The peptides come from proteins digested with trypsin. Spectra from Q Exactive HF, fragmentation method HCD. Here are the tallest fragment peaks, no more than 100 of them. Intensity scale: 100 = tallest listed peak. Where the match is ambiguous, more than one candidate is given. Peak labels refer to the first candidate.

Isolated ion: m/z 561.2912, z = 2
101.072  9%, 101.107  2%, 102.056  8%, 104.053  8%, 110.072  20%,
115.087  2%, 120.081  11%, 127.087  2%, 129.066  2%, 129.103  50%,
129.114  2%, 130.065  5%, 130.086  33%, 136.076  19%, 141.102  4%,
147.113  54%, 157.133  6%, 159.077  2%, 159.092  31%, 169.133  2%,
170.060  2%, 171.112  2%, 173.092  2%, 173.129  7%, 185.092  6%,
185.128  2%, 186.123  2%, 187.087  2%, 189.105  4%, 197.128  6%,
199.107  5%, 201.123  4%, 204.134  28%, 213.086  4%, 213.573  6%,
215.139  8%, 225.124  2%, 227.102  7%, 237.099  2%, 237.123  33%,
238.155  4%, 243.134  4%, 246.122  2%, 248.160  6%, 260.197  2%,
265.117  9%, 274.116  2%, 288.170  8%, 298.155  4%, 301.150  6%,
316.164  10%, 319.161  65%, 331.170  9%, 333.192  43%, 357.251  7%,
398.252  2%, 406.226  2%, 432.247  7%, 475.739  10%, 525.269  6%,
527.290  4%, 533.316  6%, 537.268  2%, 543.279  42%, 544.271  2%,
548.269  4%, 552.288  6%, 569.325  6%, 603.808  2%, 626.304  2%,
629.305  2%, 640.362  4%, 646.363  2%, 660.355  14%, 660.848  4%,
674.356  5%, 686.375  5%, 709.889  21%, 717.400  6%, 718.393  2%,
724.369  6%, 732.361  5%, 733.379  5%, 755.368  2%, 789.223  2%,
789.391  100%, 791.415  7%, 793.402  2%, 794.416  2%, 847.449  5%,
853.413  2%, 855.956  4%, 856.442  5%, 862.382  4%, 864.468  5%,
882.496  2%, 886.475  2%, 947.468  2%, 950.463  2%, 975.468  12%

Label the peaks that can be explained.
101.107 immonium K | 120.081 immonium F | 129.103 y1-H2O | 129.114 immonium R | 130.086 y1-NH3 | 147.113 y1 | 159.092 immonium W | 316.164 y2-NH3 | 331.170 b3 | 333.192 y2 | 527.290 b5 | 552.288 prec-H2O²⁺ | 646.363 a6 | 674.356 b6 | 789.391 b7 | 791.415 y6 | 947.468 a8 | 975.468 b8

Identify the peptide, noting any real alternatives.
SSRPVFDWK
Estimated probability: 90%

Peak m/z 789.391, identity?
m/z 789.391 represents b7, namely the first 7 residues (SSRPVFD), charge 1+.

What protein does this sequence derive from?
Glutaryl-CoA dehydrogenase, mitochondrial (Gcdh, Q60759), residues 43 to 51.

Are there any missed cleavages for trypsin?
None present.